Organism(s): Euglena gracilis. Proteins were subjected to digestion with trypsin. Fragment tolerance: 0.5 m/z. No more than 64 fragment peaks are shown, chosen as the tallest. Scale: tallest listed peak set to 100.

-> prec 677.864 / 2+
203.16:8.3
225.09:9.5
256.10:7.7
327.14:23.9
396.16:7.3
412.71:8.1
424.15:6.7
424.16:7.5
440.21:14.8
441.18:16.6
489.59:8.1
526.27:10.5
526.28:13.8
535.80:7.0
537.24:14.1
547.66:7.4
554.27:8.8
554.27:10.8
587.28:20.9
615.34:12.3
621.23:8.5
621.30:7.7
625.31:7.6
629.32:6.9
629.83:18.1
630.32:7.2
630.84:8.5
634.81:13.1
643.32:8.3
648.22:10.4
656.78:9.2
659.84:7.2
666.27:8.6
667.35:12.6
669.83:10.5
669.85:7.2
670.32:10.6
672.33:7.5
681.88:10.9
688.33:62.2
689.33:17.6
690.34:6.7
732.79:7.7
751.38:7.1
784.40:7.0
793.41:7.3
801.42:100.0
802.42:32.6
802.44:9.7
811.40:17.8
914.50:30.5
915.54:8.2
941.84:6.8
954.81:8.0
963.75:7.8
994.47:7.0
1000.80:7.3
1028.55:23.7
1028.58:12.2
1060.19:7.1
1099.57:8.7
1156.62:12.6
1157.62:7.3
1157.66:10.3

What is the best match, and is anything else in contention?
- PTGANIITFHQR | very strong, 99%

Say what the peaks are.
* 440.21 = y3
* 587.28 = y4
* 688.33 = y5
* 801.42 = y6
* 914.50 = y7
* 1028.55 = y8
* 1099.57 = y9
* 1156.62 = y10
* 629.32 = y11²⁺
* 256.10 = b3
* 327.14 = b4
* 441.18 = b5
* 554.27 = b6
* 667.35 = b7
* 670.32 = y5-H2O
* 784.40 = y6-NH3
* 424.16 = b5-NH3
* 537.24 = b6-NH3
* 751.38 = b8-NH3
* 526.28 = a6
* 689.33 = y5 M+1
* 802.42 = y6 M+1
* 1157.62 = y10 M+1